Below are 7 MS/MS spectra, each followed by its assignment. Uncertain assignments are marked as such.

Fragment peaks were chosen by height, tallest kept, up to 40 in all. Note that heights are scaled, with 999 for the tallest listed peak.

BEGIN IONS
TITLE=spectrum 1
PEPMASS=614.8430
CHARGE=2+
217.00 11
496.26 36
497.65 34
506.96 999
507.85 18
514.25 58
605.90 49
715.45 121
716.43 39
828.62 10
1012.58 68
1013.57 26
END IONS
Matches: {"SEPSLPSGLTIK": 0.90}
Mods: none | Calculated mass: 1227.6711 Da | Precursor mass error: +0.3 ppm | Measured neutral mass: 1227.671 Da
Peak annotations:
mz,ion
217.00,b2
496.26,b5-H2O
506.96,y10++
514.25,b5
605.90,precursor-H2O++
715.45,y7
716.43,y7 M+1
828.62,y8
1012.58,y10
1013.57,y10 M+1

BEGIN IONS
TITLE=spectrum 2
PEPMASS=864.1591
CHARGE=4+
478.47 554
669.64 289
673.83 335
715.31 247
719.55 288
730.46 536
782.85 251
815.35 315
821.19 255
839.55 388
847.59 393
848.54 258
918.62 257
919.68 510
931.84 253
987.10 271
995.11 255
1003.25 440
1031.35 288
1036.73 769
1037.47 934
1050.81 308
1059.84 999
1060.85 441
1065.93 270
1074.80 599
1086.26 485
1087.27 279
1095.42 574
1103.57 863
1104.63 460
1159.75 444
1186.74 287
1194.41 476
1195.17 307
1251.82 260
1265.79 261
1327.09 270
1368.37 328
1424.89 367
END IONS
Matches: {"AEEAM[+15.9949]ANAEGEKDISATQAALAESMAQLQMISK": 0.55, "AEEAMANAEGEKDISATQAALAESM[+15.9949]AQLQMISK": 0.35}
Measured neutral mass: 3452.607 Da
Peak annotations for the first candidate:
mz,ion
478.47,y4
715.31,b7-H2O
719.55,y6
847.59,y7
848.54,y7 M+1
918.62,y8
931.84,b18++
1003.25,b20++
1059.84,b21++
1095.42,b22++
1159.75,b23++
1265.79,y11
1368.37,b27++
1424.89,b28++

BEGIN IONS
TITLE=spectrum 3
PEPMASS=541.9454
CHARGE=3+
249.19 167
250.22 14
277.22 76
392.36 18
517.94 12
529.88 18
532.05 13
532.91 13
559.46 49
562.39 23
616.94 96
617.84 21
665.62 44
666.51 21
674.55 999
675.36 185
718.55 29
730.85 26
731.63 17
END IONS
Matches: {"YIDDGKAEGISISQK": 0.90}
Mods: none | Calculated mass: 1622.8152 Da | Precursor mass error: -0.5 ppm | Measured neutral mass: 1622.814 Da
Peak annotations:
mz,ion
249.19,a2
277.22,b2
559.46,y11++
562.39,y5
616.94,y12++
665.62,y13-H2O++
674.55,y13++

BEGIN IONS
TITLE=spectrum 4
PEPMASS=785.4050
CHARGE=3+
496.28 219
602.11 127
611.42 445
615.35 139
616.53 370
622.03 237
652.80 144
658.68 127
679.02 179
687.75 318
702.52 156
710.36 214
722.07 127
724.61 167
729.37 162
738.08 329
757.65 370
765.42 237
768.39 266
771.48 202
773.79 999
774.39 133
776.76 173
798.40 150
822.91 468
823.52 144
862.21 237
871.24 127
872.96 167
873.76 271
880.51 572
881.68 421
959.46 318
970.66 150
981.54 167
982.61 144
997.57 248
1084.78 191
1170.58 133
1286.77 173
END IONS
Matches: {"VTITTVDTATDLAATGLVDGEYK": 0.90}
Mods: none | Calculated mass: 2353.1901 Da | Precursor mass error: +1.3 ppm | Measured neutral mass: 2353.193 Da
Peak annotations:
mz,ion
496.28,y4
611.42,y5
615.35,b6
616.53,b12++
687.75,b14++
710.36,y6
738.08,b15++
757.65,b16-H2O++
822.91,b17++
823.52,y7
880.51,y8
970.66,y19++
981.54,y9

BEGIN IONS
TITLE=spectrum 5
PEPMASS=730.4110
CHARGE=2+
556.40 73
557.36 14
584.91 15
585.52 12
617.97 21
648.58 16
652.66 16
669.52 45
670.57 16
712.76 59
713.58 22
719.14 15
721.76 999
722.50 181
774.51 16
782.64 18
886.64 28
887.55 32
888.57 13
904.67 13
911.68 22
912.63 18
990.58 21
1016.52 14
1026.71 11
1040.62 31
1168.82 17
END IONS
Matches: {"QYKEEILPALQK": 0.99}
Mods: none | Calculated mass: 1458.8082 Da | Precursor mass error: -0.5 ppm | Measured neutral mass: 1458.807 Da
Peak annotations:
mz,ion
556.40,y5
557.36,y5 M+1
669.52,y6
670.57,y6 M+1
721.76,precursor-H2O++
886.64,b7-H2O
887.55,b7-NH3
888.57,b7-NH3 M+1
911.68,y8
1040.62,y9

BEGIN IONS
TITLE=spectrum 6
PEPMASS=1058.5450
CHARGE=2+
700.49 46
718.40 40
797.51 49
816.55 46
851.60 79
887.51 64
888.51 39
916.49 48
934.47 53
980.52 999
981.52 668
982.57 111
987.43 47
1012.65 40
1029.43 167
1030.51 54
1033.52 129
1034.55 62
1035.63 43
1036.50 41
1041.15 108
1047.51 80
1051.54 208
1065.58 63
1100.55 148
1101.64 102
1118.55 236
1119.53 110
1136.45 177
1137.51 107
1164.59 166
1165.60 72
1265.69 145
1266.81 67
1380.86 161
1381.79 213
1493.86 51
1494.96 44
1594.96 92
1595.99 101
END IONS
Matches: {"YASSITIDTLAPSFTSAATAK": 0.90}
Mods: none | Calculated mass: 2115.0736 Da | Precursor mass error: +0.9 ppm | Measured neutral mass: 2115.075 Da
Peak annotations:
mz,ion
718.40,b7-H2O
851.60,b8
934.47,b9-H2O
980.52,y10
981.52,y10 M+1
1033.52,y11-H2O
1047.51,b10-H2O
1051.54,y11
1065.58,b10
1118.55,b11-H2O
1119.53,b11-H2O M+1
1136.45,b11
1137.51,b11 M+1
1164.59,y12
1165.60,y12 M+1
1265.69,y13
1266.81,y13 M+1
1380.86,y14
1493.86,y15
1494.96,y15 M+1
1594.96,y16
1595.99,y16 M+1

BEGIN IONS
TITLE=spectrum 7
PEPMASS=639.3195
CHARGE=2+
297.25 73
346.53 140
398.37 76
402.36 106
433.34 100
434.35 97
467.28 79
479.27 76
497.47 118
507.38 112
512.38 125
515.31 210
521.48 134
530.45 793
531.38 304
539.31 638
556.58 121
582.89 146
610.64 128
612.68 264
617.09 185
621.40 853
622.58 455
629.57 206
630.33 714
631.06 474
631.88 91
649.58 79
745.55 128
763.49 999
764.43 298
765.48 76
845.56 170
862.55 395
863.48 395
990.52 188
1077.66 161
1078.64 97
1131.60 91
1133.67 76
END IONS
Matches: {"ISSQVNTDSAQK": 0.99}
Mods: none | Calculated mass: 1276.6259 Da | Precursor mass error: -1.1 ppm | Measured neutral mass: 1276.624 Da
Peak annotations:
mz,ion
346.53,y3
398.37,b4-H2O
433.34,y4
497.47,b5-H2O
515.31,b5
530.45,y10-H2O++ or y5-H2O
539.31,y10++
582.89,y11++
629.57,b6
630.33,precursor-H2O++
649.58,y6
745.55,y7-H2O
763.49,y7
764.43,y7 M+1
845.56,b8
862.55,y8
990.52,y9
1077.66,y10
1078.64,y10 M+1
1131.60,b11

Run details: Species listed for the study: Bathymodiolus thermophilus and Bathymodiolus azoricus. Sample details: material: gill tissue. The protein sample was treated with trypsin for digestion. Fragments were measured at unit resolution, so match them within 0.5 m/z.